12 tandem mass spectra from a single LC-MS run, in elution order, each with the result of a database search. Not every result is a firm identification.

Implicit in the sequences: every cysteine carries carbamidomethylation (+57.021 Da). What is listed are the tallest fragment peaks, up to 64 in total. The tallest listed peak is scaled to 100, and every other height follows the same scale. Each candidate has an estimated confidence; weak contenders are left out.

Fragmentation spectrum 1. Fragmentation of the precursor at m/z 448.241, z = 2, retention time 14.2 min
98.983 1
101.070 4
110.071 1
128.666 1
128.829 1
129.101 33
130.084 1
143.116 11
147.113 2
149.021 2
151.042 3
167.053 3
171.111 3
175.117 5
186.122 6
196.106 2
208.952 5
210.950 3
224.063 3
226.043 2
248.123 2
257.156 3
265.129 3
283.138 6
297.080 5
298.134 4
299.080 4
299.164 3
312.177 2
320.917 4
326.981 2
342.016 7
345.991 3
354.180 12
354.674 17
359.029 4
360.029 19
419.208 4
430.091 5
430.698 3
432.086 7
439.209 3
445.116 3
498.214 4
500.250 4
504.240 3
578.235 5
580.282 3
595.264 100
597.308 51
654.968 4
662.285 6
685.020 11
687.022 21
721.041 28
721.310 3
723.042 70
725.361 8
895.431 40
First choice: GIQPTSHR - likely
Assigned peaks: 101.070 immonium Q | 110.071 immonium H | 143.116 a2 | 171.111 b2 | 175.117 y1 | 299.164 y5 2+ | 312.177 y2 | 354.180 y6-H2O 2+ | 354.674 y6-NH3 2+ | 500.250 y4 | 580.282 y5-NH3 | 597.308 y5 | 725.361 y6

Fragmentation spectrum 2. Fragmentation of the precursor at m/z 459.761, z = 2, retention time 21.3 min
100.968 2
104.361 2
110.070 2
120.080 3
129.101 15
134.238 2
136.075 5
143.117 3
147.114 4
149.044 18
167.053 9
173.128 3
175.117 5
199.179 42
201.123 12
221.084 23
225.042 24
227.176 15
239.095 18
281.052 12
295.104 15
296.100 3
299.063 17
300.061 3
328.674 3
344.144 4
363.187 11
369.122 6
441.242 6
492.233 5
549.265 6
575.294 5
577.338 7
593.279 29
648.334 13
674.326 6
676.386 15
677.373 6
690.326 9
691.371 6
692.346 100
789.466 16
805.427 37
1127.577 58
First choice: ILVTETDK - near certain
Intensity explained: 46%
From protein: Endoplasmic reticulum lectin 1 (Dmel\CG6766, Q9VKC7)
Assigned peaks: 129.101 y1-H2O | 147.114 y1 | 173.128 internal-VT-CO | 199.179 a2 | 201.123 internal-VT | 227.176 b2 | 363.187 y3 | 492.233 y4 | 593.279 y5 | 674.326 y6-H2O | 692.346 y6 | 805.427 y7

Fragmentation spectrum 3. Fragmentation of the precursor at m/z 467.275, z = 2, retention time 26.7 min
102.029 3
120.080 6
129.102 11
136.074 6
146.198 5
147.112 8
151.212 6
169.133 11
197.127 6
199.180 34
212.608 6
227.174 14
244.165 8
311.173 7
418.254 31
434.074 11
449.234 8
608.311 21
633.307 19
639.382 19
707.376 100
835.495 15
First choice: not identified

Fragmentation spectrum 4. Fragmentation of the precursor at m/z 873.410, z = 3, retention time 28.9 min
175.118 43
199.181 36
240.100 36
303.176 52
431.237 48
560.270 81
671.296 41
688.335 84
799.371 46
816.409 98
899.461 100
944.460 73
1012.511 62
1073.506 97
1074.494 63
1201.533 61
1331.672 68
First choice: not identified

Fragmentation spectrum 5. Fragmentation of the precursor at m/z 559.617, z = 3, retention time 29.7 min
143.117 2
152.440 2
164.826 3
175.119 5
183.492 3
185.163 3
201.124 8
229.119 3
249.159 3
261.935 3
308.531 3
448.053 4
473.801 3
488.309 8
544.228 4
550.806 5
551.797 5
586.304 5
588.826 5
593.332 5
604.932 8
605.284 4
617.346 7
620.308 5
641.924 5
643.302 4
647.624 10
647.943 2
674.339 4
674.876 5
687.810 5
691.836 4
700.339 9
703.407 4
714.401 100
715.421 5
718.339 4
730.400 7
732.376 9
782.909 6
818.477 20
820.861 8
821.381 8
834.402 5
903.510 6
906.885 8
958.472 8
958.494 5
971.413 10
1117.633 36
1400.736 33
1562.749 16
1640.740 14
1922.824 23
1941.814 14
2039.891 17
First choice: FNKTEVDEPEVLEK - very likely
Intensity explained: 26%
From protein: Uncharacterized protein, isoform C (Dmel\CG14434, X2JAQ5)
Assigned peaks: 488.309 y4 | 617.346 y5 | 620.308 b5 | 714.401 y6 | 834.402 b7 | 958.472 y8

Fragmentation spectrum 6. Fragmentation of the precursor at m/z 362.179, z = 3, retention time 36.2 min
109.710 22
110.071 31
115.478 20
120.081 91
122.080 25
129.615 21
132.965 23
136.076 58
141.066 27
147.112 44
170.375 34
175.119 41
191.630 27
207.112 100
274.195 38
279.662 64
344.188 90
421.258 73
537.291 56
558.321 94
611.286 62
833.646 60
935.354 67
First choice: SFYEHFVR - very likely
Intensity explained: 55%
From protein: Dynactin subunit 5 (DCTN5-p25, Q9VJQ6)
Assigned peaks: 110.071 immonium H | 120.081 immonium F | 136.076 immonium Y | 175.119 y1 | 207.112 a2 | 279.662 y4 2+ | 344.188 y5 2+ | 421.258 y3 | 558.321 y4

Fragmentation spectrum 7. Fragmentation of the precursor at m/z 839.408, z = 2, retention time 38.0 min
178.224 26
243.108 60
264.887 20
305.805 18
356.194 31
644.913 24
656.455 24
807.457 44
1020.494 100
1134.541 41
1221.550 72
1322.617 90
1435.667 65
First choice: none found

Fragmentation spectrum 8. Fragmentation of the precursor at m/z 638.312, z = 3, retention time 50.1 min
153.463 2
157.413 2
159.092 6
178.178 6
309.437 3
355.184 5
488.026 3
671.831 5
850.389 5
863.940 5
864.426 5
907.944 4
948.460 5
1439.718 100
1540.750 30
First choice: VSWTPSGLHVCIGDEAGK - toss-up
Assigned peaks: 159.092 immonium W | 671.831 y13 2+ | 948.460 y9 | 1439.718 y14 | 1540.750 y15

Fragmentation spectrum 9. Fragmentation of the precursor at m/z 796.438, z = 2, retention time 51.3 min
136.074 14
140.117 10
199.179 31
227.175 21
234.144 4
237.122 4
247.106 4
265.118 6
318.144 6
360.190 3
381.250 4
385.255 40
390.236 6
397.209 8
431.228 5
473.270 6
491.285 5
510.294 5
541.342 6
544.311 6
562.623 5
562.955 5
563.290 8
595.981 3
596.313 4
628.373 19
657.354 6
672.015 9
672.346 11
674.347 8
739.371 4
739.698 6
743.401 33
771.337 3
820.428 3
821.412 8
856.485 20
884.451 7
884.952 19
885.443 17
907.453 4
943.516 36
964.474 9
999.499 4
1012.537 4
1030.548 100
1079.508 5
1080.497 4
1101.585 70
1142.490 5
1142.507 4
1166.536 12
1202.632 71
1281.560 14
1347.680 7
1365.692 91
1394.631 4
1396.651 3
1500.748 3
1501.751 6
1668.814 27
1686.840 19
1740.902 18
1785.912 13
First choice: no peptide assigned

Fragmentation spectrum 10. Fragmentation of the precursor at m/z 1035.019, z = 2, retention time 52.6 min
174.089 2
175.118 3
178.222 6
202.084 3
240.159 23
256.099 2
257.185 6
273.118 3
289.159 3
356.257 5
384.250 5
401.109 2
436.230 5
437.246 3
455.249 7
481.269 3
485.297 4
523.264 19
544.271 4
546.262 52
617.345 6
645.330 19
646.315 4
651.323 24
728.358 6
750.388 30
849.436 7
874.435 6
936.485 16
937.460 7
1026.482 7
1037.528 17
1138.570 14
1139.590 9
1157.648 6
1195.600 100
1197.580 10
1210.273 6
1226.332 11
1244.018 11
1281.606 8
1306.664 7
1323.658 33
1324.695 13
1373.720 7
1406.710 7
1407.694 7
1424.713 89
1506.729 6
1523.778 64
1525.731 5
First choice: unidentified

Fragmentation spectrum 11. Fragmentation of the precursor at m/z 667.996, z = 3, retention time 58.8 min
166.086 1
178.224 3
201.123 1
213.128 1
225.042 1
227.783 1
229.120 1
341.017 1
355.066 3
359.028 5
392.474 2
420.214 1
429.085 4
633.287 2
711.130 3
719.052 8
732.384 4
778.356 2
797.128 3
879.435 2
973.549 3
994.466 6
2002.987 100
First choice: RMISTGSKFDIQM(+15.99)SQEK - toss-up
Assigned peaks: 201.123 b3 2+ | 879.435 y7 | 994.466 y8

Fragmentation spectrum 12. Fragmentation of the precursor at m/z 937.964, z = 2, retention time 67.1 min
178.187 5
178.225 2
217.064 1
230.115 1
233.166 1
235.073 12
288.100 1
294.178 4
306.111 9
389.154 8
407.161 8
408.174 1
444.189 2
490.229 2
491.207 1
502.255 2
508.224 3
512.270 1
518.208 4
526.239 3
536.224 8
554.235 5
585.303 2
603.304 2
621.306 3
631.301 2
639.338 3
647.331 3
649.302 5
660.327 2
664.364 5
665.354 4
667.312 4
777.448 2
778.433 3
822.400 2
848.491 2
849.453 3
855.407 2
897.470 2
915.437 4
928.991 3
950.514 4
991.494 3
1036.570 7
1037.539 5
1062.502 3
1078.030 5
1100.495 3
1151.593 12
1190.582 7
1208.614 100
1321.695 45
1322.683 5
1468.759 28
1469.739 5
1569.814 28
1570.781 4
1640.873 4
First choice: unknown

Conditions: The sample was taken from Drosophila melanogaster. Experimental condition: strain: S2 cells; material: nuclear extract; extract: immunoprecipitation eluate. Proteolysis: trypsin. Instrument | Orbitrap Fusion Lumos.